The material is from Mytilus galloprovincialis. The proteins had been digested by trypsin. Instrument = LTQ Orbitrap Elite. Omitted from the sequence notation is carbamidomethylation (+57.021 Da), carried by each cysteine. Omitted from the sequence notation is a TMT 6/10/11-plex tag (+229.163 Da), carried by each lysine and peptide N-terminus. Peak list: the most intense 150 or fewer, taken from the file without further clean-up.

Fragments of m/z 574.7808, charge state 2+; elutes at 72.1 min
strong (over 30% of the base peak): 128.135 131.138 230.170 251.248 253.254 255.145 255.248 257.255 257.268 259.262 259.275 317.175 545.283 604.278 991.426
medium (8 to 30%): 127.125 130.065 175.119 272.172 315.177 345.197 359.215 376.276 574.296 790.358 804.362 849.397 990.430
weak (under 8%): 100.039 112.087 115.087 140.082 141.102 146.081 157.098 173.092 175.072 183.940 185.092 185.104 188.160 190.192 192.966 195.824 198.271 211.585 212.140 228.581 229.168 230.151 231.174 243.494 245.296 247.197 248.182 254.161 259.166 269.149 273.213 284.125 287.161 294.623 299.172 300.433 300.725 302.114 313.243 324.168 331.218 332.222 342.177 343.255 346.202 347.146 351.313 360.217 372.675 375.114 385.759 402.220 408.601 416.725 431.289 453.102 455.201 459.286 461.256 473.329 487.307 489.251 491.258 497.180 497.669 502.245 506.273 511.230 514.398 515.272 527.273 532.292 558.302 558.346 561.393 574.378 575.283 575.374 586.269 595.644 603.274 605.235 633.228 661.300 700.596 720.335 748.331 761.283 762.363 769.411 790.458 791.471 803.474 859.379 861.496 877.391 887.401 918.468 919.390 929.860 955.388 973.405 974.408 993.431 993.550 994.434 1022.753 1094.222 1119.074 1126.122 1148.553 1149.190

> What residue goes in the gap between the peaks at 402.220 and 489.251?
Observed difference: 87.031. Matching residue: serine (S). Residue mass: 87.032.

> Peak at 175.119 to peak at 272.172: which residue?
Here the gap is 97.053, a match for proline (P) with its residue mass of 97.053.

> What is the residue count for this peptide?
8 residues long.

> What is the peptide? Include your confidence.
DGSDWSPR (confidence 0.99)

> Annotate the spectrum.
immonium R-NH3 112.087 | tag reporter 127.125 | tag reporter 128.135 | tag reporter 131.138 | y1 175.119 | cleaved tag 230.170 | cleaved tag M+1 231.174 | y2-H2O 254.161 | y2-NH3 255.145 | y2 272.172 | y3-NH3 342.177 | b1 345.197 | b1 M+1 346.202 | b2 402.220 | a3 461.256 | b3 489.251 | y4-H2O 527.273 | y4 545.283 | b4-H2O 586.269 | b4 604.278 | a5 762.363 | b5 790.358 | y7 804.362 | a6 849.397 | b6-H2O 859.379 | b6 877.391 | parent 1148.553

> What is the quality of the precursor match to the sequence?
Theoretical m/z = 574.7803, thus error = +0.8 ppm.

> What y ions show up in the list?
y1, y2, y4 and y7.